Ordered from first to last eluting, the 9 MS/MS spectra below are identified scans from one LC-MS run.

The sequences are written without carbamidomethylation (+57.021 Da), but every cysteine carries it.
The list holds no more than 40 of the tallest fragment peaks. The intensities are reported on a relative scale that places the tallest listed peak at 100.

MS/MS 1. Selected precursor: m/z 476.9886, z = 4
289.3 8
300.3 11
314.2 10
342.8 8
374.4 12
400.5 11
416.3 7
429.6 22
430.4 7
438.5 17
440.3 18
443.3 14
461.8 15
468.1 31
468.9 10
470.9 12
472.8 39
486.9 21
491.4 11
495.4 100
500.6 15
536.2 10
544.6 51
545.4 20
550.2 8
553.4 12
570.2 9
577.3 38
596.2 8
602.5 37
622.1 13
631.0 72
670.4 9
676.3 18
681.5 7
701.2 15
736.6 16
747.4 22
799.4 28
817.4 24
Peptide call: TKGEAGTGDVNQAVHHQR (confidence 99%)
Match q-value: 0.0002
Ion assignments:
  289.3 y4²⁺
  374.4 y6²⁺
  416.3 b4
  438.5 y7²⁺
  440.3 y3
  472.8 p-H2O⁴⁺
  495.4 y8²⁺
  544.6 y9²⁺
  577.3 y4
  602.5 y10²⁺
  631.0 y11²⁺
  676.3 y5
  681.5 y12²⁺
  747.4 y6
  799.4 b9-H2O
  817.4 b9

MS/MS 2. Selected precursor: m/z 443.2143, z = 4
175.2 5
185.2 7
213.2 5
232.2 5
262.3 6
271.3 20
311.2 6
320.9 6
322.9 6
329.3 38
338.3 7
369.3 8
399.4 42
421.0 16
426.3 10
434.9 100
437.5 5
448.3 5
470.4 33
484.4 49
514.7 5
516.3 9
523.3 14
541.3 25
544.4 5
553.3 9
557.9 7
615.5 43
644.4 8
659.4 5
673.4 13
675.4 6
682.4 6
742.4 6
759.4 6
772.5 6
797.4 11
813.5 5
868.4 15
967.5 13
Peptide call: SGFRPHDAVFDPDGPR (confidence 99%)
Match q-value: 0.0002
Ion assignments:
  175.2 y1
  271.3 y5²⁺
  311.2 y3-H2O
  329.3 y3
  399.4 b7²⁺
  434.9 b8²⁺
  448.3 b4
  484.4 b9²⁺
  523.3 y5-H2O
  541.3 y5
  557.9 b10²⁺
  615.5 b11²⁺
  682.4 b6
  797.4 b7
  813.5 y14²⁺
  868.4 b8
  967.5 b9

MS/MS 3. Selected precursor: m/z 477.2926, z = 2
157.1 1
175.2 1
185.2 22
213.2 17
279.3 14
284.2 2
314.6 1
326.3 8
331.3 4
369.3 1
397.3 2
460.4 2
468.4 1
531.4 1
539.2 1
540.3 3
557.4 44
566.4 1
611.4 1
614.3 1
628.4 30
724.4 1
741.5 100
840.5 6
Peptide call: LVLAPEGVR (confidence 99%)
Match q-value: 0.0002
Ion assignments:
  175.2 y1
  185.2 a2
  213.2 b2
  279.3 y5²⁺
  326.3 b3
  331.3 y3
  397.3 b4
  540.3 y5-NH3
  557.4 y5
  628.4 y6
  741.5 y7
  840.5 y8

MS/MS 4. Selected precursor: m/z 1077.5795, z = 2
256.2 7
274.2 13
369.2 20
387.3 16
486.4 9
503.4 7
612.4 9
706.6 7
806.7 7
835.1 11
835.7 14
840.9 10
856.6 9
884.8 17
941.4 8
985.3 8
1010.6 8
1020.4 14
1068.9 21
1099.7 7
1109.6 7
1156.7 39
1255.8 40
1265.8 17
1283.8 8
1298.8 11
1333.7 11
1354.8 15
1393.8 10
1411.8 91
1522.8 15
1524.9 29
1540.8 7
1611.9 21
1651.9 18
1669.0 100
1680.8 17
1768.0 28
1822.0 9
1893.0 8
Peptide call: DASLVGSIGVVGSRPNAAGLADK (confidence 99%)
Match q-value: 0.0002
Ion assignments:
  256.2 b3-H2O
  274.2 b3
  369.2 b4-H2O
  387.3 b4
  486.4 b5
  503.4 y5
  612.4 b7-H2O
  706.6 y15²⁺
  806.7 y17²⁺
  835.1 y18²⁺
  856.6 y9
  884.8 y19²⁺
  941.4 y20²⁺
  1020.4 y22²⁺
  1068.9 p-H2O²⁺
  1099.7 y11
  1156.7 y12
  1255.8 y13
  1298.8 b14
  1354.8 y14
  1393.8 y15-H2O
  1411.8 y15
  1524.9 y16
  1611.9 y17
  1651.9 b18
  1669.0 y18
  1768.0 y19
  1822.0 b20
  1893.0 b21

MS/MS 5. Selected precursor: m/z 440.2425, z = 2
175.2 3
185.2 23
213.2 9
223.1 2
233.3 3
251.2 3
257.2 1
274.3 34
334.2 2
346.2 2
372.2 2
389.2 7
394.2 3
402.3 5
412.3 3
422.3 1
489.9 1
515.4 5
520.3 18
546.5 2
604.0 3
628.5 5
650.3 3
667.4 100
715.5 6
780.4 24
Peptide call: VLFMDVR (confidence 99%)
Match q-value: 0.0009
Ion assignments:
  175.2 y1
  185.2 a2
  213.2 b2
  257.2 y2-NH3
  274.3 y2
  372.2 y3-NH3
  389.2 y3
  520.3 y4
  650.3 y5-NH3
  667.4 y5
  780.4 y6

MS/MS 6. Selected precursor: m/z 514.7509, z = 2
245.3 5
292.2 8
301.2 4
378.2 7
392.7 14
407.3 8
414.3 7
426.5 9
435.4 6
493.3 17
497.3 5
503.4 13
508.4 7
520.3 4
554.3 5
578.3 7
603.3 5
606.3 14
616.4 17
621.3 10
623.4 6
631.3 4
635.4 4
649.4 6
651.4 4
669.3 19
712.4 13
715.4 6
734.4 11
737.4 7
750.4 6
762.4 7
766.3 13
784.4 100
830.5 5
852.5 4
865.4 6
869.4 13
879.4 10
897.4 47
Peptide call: YKDFDDLL (confidence 99%)
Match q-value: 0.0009
Ion assignments:
  245.3 y2
  292.2 b2
  392.7 b6²⁺
  407.3 b3
  554.3 b4
  651.4 b5-H2O
  669.3 b5
  737.4 y6
  766.3 b6-H2O
  784.4 b6
  865.4 y7
  869.4 a7
  879.4 b7-H2O
  897.4 b7

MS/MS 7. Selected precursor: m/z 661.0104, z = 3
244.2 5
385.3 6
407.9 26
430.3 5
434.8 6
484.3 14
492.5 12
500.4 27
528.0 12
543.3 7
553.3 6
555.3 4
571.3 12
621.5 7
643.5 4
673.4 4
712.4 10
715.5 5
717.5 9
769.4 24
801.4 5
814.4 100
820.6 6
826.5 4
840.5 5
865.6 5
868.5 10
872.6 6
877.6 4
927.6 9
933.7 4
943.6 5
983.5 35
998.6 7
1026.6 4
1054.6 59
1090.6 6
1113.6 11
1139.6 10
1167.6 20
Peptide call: RFPVPDGVDALPGETWPK (confidence 99%)
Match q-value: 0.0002
Ion assignments:
  244.2 y2
  385.3 b7²⁺
  407.9 y7²⁺
  430.3 y3
  434.8 b8²⁺
  492.5 b9²⁺
  500.4 b4
  528.0 b10²⁺
  712.4 b6
  717.5 y6
  769.4 b7
  814.4 y7
  840.5 a8
  868.5 b8
  927.6 y8
  983.5 b9
  998.6 y9
  1054.6 b10
  1113.6 y10
  1139.6 a11
  1167.6 b11

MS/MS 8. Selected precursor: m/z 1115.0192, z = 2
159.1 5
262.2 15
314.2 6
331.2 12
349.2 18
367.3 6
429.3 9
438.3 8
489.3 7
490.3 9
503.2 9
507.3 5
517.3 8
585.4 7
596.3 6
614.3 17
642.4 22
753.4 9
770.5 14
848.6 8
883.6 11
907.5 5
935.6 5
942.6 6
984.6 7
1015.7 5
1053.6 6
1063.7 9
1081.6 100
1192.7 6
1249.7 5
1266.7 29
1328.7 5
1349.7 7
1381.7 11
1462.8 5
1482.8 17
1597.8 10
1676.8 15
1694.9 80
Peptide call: FNSWPDTDGQPTLQGFAGYK (confidence 99%)
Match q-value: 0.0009
Ion assignments:
  159.1 imm W
  262.2 b2
  331.2 b3-H2O
  349.2 b3
  367.3 y3
  438.3 y4
  507.3 a4
  517.3 b4-H2O
  585.4 y5
  596.3 y11-H2O²⁺
  614.3 b5-H2O
  642.4 y6
  753.4 y7-NH3
  770.5 y7
  883.6 y8
  935.6 a8
  984.6 y9
  1063.7 y10-H2O
  1081.6 y10
  1192.7 y11-NH3
  1249.7 y12-NH3
  1266.7 y12
  1328.7 b12-H2O
  1381.7 y13
  1482.8 y14
  1597.8 y15
  1676.8 y16-H2O
  1694.9 y16

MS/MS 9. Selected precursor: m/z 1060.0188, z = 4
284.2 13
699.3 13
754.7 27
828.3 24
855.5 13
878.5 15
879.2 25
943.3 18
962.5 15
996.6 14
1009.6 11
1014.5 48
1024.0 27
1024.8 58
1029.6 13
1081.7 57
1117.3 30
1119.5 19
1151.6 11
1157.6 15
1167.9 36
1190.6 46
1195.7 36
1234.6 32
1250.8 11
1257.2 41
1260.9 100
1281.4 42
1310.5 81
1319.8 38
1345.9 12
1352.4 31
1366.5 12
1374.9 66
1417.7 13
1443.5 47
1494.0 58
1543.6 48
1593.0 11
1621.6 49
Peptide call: LAPDAADNDIGVVTHEVGETADYQTFGSYGSVVIYRPPGR (confidence 99%)
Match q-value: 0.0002
Ion assignments:
  754.7 y14²⁺
  828.3 y15²⁺
  855.5 a9
  878.5 y16²⁺
  962.5 y26³⁺
  996.6 b10
  1024.0 y18²⁺
  1029.6 b21-H2O²⁺ or y28³⁺
  1117.3 y20²⁺
  1157.6 y32³⁺
  1167.9 y21²⁺
  1195.7 y33³⁺
  1234.6 b13-NH3
  1260.9 y23²⁺
  1281.4 y36³⁺
  1310.5 y24²⁺
  1319.8 y37³⁺
  1374.9 y25²⁺
  1443.5 y26²⁺
  1494.0 y27²⁺
  1543.6 y28²⁺
  1593.0 y29²⁺
  1621.6 y30²⁺

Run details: The sample: run type: fraction series; organism: Candidatus Nanohaloarchaeum antarcticus with Halorubrum lacusprofundi (enrichment co-culture); material: cells (whole cell protein extract); extract: SDS-PAGE gel slice, in-gel trypsin digest; fraction: gel slice below 52 kDa. Digestion enzyme: trypsin. Instrument = Orbitrap Fusion Lumos. Low-resolution MS/MS; allow 0.5 m/z on fragment masses.